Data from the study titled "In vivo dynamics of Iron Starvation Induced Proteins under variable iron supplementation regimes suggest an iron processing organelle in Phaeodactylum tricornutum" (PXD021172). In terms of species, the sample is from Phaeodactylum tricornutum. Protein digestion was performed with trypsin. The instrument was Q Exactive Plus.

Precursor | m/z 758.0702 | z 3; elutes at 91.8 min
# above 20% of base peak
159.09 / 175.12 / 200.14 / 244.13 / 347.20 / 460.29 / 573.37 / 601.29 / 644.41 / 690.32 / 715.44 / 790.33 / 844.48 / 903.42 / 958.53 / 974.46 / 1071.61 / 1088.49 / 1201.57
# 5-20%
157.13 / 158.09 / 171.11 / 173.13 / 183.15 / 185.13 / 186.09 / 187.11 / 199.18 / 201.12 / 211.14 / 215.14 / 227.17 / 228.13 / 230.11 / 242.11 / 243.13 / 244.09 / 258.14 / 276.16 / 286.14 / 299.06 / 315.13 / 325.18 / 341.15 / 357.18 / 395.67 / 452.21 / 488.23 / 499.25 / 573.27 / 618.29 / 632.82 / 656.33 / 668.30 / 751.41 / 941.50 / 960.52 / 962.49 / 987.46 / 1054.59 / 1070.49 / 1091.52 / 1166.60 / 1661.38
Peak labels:
ion	m/z
y1	175.12
y2	276.16
y3	347.20
y4	460.29
y5	573.37
y6	644.41
y7	715.44
y8	844.48
y9	958.53
y10	1071.61
b7	618.29
b8	790.33
b9	903.42
b10	974.46
b11	1088.49
b12	1201.57
y1-NH3	158.09
y9-NH3	941.50
y10-NH3	1054.59
b11-H2O	1070.49
a2	171.11
a3	228.13
int. LA-CO	157.13
int. LA	185.13
int. AN	186.09
int. LL-CO	199.18
int. LL	227.17
int. AD[+57.0215]	244.09
int. D[+57.0215]L-CO	258.14
int. D[+57.0215]L	286.14
int. NEA	315.13
int. AD[+57.0215]L	357.18
Likeliest peptide: TPGFSGAD[+57.0215]LANLLNEAAILATR 85%
Elemental formula: C99H162N28O33 | Monoisotopic mass: 2271.1859 Da | Precursor mass error: +1.3 ppm | Bond coverage: 15 of 21 | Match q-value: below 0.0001 | Species: Phaeodactylum tricornutum